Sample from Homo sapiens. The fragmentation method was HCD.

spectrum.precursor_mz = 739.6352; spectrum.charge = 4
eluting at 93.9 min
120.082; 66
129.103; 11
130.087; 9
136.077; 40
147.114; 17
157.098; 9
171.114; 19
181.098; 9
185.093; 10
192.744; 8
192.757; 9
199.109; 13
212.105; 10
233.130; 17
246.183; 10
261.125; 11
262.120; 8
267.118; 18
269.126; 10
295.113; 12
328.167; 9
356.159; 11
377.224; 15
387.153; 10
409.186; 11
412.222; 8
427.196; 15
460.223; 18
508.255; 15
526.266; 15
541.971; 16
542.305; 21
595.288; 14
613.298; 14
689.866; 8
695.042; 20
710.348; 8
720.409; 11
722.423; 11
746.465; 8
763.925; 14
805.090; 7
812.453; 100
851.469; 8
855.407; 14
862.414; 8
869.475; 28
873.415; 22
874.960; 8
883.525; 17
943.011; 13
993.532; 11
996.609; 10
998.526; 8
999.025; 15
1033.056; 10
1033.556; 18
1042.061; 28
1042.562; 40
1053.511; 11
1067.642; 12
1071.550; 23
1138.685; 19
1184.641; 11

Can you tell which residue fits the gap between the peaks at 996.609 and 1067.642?
Taking the difference yields 71.033, in agreement with alanine (A), residue mass 71.037.

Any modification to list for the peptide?
The answer is no.

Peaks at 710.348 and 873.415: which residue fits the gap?
A difference of 163.067 is observed; it matches tyrosine (Y), residue mass 163.063.

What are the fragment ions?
{"746.465": "y7", "883.525": "y8 +H", "996.609": "y9 +L", "1067.642": "y10 +A", "1138.685": "y11 +A", "720.409": "y14++ +SDV", "763.925": "y15++ +S", "812.453": "y16++ +P", "541.971": "y16+++", "869.475": "y17++ +N", "943.011": "y18++ +F", "993.532": "y19++ +T", "1042.061": "y20++ +P", "695.042": "y20+++", "212.105": "b3 +GGP", "269.126": "b4 +G", "356.159": "b5 +S", "427.196": "b6 +A", "526.266": "b7 +V", "613.298": "b8 +S", "710.348": "b9 +P", "873.415": "b10 +Y", "1033.056": "y20-H2O++", "1033.556": "y20-NH3++", "409.186": "b6-H2O", "508.255": "b7-H2O", "595.288": "b8-H2O", "855.407": "b10-H2O", "1053.511": "b12-H2O", "157.098": "internal-SP-CO", "171.114": "internal-AV", "181.098": "internal-PT-H2O", "185.093": "internal-SP", "199.109": "internal-PT", "233.130": "internal-PY-CO", "261.125": "internal-PY", "262.120": "internal-FN", "387.153": "internal-PSSD", "412.222": "internal-PGSAV", "460.223": "internal-PTFN", "120.082": "imm. F", "136.077": "imm. Y", "542.305": "y16+++ M+1", "1042.562": "y20++ M+1"}

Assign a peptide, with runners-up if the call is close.
* GGPGSAVSPYPTFNPSSDVAALHKAIMVKG [confident, 99%]

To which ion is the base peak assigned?
m/z 812.453 is identified as y16++, representing the last 16 residues (PSSDVAALHKAIMVKG), charge 2+.

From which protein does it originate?
Annexin A1 (ANXA1, P04083), residues 30 to 59.

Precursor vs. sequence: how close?
Against the calculated m/z of 739.6313, the error is +5.3 ppm.